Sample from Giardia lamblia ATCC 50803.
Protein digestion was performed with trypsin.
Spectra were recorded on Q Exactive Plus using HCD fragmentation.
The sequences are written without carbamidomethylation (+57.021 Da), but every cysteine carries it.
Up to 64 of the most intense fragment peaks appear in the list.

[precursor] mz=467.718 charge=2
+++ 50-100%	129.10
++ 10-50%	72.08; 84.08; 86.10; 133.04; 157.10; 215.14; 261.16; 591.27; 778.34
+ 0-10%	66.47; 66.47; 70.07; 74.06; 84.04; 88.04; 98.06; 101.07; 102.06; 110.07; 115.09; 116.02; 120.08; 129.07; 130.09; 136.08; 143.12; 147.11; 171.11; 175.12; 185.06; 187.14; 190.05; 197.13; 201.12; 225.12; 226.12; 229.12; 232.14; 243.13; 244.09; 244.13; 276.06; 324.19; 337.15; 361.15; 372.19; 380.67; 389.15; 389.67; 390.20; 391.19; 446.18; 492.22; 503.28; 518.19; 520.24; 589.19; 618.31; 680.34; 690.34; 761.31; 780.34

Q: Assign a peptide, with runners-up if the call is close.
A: GVCDIENK
Confidence in the match: 0.99
Not ruled out: n/a

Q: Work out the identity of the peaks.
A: 72.08 -> Imm-V, 84.04 -> Imm-E-H2O, 84.08 -> Imm-K-NH3, 86.10 -> Imm-L/I, 88.04 -> Imm-D, 102.06 -> Imm-E, 129.10 -> a2+, 130.09 -> y1-NH3+, 133.04 -> Imm-C(cam), 147.11 -> y1+, 157.10 -> b2+, 201.12 -> internal DI-CO, 229.12 -> internal DI, 244.09 -> internal EN, 244.13 -> y2-NH3+, 261.16 -> y2+, 276.06 -> internal CD, 372.19 -> y3-H2O+, 380.67 -> y6-H2O++, 389.15 -> internal CDI, 389.67 -> y6++, 503.28 -> y4+, 518.19 -> internal CDIE, 618.31 -> y5+, 761.31 -> y6-NH3+, 778.34 -> y6+
Looks chimeric with: EIVAETDR/2 at m/z 466.74, with 175.12 -> y1+, 243.13 -> b2+, 391.19 -> y3+, 520.24 -> y4+, 591.27 -> y5+, 690.34 -> y6+